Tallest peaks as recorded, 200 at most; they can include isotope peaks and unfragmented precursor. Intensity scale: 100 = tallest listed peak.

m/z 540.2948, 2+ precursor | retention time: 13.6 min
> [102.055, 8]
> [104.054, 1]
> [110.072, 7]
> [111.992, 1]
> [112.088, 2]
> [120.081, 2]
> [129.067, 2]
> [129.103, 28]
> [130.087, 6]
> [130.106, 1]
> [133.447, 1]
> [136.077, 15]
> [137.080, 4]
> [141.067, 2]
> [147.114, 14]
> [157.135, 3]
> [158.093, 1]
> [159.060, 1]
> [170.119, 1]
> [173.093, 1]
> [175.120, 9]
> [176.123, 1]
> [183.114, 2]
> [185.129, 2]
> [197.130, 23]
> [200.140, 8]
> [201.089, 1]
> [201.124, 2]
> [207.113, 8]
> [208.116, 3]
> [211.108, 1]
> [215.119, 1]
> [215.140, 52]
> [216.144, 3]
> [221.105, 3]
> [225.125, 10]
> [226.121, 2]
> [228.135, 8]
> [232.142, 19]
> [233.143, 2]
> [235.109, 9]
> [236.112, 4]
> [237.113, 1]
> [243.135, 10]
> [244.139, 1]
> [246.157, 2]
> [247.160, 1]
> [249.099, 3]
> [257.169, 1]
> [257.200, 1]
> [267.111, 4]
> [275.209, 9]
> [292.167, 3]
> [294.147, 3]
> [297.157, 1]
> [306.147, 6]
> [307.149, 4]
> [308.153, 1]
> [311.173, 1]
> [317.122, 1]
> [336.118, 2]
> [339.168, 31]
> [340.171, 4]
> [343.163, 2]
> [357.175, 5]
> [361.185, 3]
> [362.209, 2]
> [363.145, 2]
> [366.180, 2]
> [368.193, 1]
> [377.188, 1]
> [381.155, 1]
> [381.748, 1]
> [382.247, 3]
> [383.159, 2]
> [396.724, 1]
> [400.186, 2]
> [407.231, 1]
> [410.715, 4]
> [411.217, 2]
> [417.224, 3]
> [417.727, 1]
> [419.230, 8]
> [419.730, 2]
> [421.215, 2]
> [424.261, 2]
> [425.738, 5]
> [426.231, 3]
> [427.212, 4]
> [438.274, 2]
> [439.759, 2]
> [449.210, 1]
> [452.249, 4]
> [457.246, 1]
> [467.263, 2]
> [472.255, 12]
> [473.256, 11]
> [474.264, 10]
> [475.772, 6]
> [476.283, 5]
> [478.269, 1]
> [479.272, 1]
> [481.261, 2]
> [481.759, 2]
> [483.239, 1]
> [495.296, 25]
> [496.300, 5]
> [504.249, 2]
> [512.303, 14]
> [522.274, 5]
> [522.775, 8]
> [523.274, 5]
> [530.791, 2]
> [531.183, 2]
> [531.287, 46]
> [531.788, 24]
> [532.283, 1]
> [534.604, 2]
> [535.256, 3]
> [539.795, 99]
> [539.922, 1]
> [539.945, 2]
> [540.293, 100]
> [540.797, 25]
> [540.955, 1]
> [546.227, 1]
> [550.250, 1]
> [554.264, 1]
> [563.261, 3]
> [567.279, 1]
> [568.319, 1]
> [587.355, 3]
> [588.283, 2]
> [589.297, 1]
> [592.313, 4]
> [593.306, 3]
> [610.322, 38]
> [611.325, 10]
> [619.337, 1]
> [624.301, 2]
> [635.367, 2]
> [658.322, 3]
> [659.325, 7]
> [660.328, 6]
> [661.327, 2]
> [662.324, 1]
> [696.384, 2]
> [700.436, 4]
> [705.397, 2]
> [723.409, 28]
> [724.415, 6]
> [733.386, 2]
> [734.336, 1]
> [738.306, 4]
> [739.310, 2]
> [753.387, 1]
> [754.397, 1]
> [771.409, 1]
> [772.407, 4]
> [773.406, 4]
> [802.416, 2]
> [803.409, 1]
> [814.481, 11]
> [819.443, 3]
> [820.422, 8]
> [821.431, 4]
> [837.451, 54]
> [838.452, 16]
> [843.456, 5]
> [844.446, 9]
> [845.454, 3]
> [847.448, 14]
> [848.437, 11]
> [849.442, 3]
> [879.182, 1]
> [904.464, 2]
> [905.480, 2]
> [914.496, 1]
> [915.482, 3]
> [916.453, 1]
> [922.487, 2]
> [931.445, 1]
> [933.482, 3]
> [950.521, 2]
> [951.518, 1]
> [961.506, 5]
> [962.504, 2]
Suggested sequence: ELNLDGYKK
Confidence in the match: 99%
PTMs: none | Precursor mass error: +8.5 ppm | Share of listed intensity explained: 56% | Bond coverage: 8 of 8 | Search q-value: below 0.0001 | Protein match: Carbohydrate kinase PfkB (DEACI_0492, A0A8S0WA87) | Location: 241-249 | Protein's organism: Acididesulfobacillus acetoxydans | Residues the ladder does not order: none
Interpreted peaks: 540.293 = p++ | 837.451 = y7 | 215.140 = a2 | 531.287 = p-H2O++ | 610.322 = y5 | 339.168 = b3-H2O | 129.103 = y1-H2O | 723.409 = y6 | 540.797 = p++ iso1 | 495.296 = y4 | 531.788 = p-H2O++ iso1 | 838.452 = y7 iso1 | 136.077 = imm. Y | 147.114 = y1 | 243.135 = b2 | 225.125 = b2-H2O | 611.325 = y5 iso1 | 275.209 = y2 | 820.422 = y7-NH3 | 228.135 = int(LN) | 419.230 = y7++ | 200.140 = int(LN-CO) | 102.055 = a1 | 130.087 = y1-NH3 | 724.415 = y6 iso1 | 475.772 = y8++ | 357.175 = b3 | 496.300 = y4 iso1 | 452.249 = b4-H2O | 410.715 = y7-NH3++ | 592.313 = y5-H2O | 340.171 = b3-H2O iso1 | 821.431 = y7-NH3 iso1 | 137.080 = imm. Y iso1 | 216.144 = a2 iso1 | 819.443 = y7-H2O | 292.167 = int(YK) | 933.482 = b8 | 419.730 = y7++ iso1 | 705.397 = y6-H2O | 343.163 = int(NLD) | 362.209 = y6++ | 438.274 = y3 | 624.301 = b6-H2O | 411.217 = y7-NH3++ iso1 | 400.186 = int(NLDG) | 336.118 = int(DGY) | 467.263 = y8-NH3++ | 905.480 = a8 | 916.453 = b8-NH3 | 130.106 = y1-H2O iso1 | 567.279 = b5-H2O | 257.200 = y2-H2O | 478.269 = y4-NH3 | 244.139 = b2 iso1
Probable co-eluting peptide: YAAIADPEAR (2+), giving 175.120 = y1 | 235.109 = b2 | 246.157 = y2 | 306.147 = b3 | 472.255 = y4 | 658.322 = y6 | 771.409 = y7

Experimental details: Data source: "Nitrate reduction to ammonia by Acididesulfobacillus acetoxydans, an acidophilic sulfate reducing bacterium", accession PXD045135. This one is from Acididesulfobacillus acetoxydans. Experimental condition: strain: DSM 29876; material: cells; medium: anoxic basal medium with glycerol and yeast extract; time: mid-exponential phase; treatment: nitrate as electron acceptor (20 mM nitrate). Proteins were digested with trypsin. For these measurements the instrument was Orbitrap Exploris 480 and fragmentation was done by HCD.